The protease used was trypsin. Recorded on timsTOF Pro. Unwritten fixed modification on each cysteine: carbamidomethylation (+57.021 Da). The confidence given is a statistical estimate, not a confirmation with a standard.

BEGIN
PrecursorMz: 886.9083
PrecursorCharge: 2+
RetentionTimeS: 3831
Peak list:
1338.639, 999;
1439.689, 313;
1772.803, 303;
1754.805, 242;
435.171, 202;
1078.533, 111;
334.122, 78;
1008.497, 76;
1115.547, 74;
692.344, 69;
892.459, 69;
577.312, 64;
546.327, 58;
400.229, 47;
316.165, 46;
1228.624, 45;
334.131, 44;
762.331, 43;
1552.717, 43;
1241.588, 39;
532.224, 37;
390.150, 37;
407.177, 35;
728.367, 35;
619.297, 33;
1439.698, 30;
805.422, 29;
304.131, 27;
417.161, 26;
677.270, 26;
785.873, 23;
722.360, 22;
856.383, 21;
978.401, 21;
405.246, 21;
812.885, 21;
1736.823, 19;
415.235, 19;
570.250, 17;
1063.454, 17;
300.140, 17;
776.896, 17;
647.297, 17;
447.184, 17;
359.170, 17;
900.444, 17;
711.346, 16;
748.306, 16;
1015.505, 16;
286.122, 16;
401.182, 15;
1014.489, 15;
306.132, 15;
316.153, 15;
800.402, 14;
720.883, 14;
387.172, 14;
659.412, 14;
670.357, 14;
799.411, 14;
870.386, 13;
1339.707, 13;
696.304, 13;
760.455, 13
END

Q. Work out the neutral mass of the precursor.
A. M = (m/z − 1.00728) × 2 = 1771.802 Da.

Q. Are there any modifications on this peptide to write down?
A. No reportable modification.

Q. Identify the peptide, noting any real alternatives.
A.
1. MAMTPYADSLDSETLK 0.99

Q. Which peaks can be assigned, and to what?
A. 577.312: y5 | 692.344: y6 | 805.422: y7 | 892.459: y8 | 1078.533: y10 | 1241.588: y11 | 1338.639: y12 | 1439.689: y13 | 785.873: y14^2 | 334.122: b3 | 435.171: b4 | 532.224: b5 | 711.346: y13-H2O^2 | 1552.717: y14-H2O | 417.161: b4-H2O | 677.270: b6-H2O | 748.306: b7-H2O | 1063.454: b10-H2O | 306.132: a3 | 407.177: a4 | 1772.803: precursor | 286.122: int(AMT-H2O) | 304.131: int(AMT) | 401.182: int(AMTP) | 447.184: int(PYAD) | 647.297: int(PYADSL)
Further peaks fit a co-eluting peptide: VFSVIITNTADNVPQR/2 at m/z 887.48, with 400.229: y3 | 546.327: b5 | 659.412: b6 | 728.367: y6 | 760.455: b7 | 900.444: y8 | 1014.489: y9 | 1115.547: y10 | 1228.624: y11